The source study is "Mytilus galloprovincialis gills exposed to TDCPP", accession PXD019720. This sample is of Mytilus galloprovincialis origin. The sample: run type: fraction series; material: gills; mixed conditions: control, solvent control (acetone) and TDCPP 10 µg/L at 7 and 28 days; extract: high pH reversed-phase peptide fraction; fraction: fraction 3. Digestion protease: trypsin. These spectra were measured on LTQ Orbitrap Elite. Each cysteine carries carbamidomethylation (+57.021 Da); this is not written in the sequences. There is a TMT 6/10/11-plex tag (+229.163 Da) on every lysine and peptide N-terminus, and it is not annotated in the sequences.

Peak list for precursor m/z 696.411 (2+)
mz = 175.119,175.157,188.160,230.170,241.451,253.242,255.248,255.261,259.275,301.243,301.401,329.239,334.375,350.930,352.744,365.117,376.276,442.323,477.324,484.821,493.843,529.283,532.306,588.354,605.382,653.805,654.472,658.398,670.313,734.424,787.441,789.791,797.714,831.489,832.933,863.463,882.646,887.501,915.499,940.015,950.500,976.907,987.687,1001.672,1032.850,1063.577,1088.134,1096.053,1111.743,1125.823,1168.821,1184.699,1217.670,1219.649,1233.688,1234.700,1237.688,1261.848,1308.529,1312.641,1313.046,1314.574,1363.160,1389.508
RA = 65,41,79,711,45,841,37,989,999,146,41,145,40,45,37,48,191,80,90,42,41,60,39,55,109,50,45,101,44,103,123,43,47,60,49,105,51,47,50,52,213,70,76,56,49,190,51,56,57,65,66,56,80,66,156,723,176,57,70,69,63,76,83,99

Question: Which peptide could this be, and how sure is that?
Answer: VLSEEQTK
Confidence: 99%

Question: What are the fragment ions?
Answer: {"cleaved tag": 230.170, "a1": 301.243, "b1": 329.239, "y1": 376.276, "b2": 442.323, "y2": 477.324, "y3-NH3": 588.354, "y3": 605.382, "b4": 658.398, "y4": 734.424, "b5": 787.441, "y5": 863.463, "a6": 887.501, "b6": 915.499, "y6": 950.500, "y7": 1063.577}

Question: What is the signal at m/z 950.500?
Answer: m/z 950.500 is due to y6, that is, the last 6 residues (SEEQTK), charge 1+.

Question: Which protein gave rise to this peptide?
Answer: Ciliary-associated calcium-binding coiled-coil protein 1 (MGAL_10B024594, A0A8B6GRP7), residues 49 to 56.

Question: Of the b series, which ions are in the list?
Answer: b1, b2, b4, b5 and b6.